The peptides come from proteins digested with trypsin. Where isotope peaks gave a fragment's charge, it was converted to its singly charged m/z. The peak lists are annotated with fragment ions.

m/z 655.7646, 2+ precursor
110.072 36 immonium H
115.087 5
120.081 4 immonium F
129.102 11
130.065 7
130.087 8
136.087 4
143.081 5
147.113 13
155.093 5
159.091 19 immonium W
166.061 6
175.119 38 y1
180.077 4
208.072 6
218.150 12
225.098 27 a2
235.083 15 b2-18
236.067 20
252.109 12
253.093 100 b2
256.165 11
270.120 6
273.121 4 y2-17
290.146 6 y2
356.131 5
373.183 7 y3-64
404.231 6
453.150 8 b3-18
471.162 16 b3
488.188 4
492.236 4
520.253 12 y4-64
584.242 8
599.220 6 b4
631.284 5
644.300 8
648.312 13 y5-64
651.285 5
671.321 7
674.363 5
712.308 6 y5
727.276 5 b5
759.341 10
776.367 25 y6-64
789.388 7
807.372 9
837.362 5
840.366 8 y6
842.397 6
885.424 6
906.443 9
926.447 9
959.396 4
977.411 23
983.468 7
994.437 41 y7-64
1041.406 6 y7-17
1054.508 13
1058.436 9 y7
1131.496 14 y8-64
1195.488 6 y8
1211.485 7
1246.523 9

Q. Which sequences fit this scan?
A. DHW[Dioxidation]QQFM[Oxidation]DR
Confidence: 90%

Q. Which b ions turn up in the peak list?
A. b2, b3, b4 and b5.

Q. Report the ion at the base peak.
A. m/z 253.093 corresponds to b2, i.e. the first 2 residues (DH), charge 1+.

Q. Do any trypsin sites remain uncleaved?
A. Zero.